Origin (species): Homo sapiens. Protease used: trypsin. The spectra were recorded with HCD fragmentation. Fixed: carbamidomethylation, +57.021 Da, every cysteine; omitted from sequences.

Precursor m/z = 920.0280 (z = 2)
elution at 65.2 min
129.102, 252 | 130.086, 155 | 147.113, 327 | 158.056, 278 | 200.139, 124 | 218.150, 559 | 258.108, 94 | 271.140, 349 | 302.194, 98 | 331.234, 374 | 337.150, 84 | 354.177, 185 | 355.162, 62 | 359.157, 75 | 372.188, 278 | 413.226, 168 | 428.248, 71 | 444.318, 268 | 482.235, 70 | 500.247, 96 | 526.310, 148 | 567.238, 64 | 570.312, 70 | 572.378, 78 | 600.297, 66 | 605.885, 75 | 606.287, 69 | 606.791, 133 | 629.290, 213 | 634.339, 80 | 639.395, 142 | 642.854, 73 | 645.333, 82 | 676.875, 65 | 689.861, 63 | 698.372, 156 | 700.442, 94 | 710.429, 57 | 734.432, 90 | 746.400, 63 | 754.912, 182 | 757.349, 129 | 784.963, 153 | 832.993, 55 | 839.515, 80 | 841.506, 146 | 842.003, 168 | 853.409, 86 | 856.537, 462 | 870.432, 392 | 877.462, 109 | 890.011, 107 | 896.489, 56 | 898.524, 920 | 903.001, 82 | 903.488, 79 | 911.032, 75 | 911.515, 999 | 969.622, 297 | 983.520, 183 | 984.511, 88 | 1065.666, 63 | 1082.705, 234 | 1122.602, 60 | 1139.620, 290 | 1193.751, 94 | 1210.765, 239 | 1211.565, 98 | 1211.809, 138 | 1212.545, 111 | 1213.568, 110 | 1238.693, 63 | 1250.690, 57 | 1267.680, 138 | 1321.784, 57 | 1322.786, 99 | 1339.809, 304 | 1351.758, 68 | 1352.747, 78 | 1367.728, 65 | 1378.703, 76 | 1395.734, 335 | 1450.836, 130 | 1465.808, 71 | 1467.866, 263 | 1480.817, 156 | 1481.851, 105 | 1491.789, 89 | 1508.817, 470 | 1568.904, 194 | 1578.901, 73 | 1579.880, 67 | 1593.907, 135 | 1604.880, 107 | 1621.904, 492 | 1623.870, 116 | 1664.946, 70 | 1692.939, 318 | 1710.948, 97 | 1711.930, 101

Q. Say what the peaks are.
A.
y1 +K: 147.113
y2 +A: 218.150
y3 +L: 331.234
y4 +L: 444.318
y5 +Q: 572.378
y6 +Q: 700.442
y7 +R: 856.537
y8 +I: 969.622
y9 +L: 1082.705
y10 +Q: 1210.765
y10^2: 605.885
y11 +E: 1339.809
y12 +Q: 1467.866
y12^2: 734.432
y13 +T: 1568.904
y13^2: 784.963
y14^2 +L: 841.506
b1 +[Carbamyl]-N: 158.056
b2 +L: 271.140
b3 +T: 372.188
b4 +Q: 500.247
b5 +E: 629.290
b6 +Q: 757.349
b7 +L: 870.432
b8 +I: 983.520
b9 +R: 1139.620
b9^2: 570.312
b10 +Q: 1267.680
b10^2: 634.339
b11 +Q: 1395.734
b11^2: 698.372
b12 +L: 1508.817
b12^2: 754.912
b13 +L: 1621.904
b14 +A: 1692.939
y1-H2O: 129.102
y1-NH3: 130.086
y2-H2O: 200.139
y7-NH3: 839.515
y11-NH3: 1322.786
y12-NH3: 1450.836
y14-NH3^2: 832.993
b3-H2O: 354.177
b3-NH3: 355.162
b4-H2O: 482.235
b7-NH3: 853.409
b11-NH3: 1378.703
b11-NH3^2: 689.861
b12-NH3: 1491.789
b12-NH3^2: 746.400
b13-NH3: 1604.880
a12: 1480.817
a13: 1593.907
a14: 1664.946
p-NH3^2: 911.515
internal QE: 258.108
internal TQE: 359.157
internal RQQ: 413.226
internal IRQQ: 526.310
y14^2 iso1: 842.003

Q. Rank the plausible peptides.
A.
1. [Carbamyl]-NLTQEQLIRQQLLAK [secure, 99%]

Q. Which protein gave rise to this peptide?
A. Pre-mRNA cleavage complex 2 protein Pcf11 (PCF11, O94913), residues 197 to 211.

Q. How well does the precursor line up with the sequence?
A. Error in ppm: +2.2 (calculated m/z 920.0260).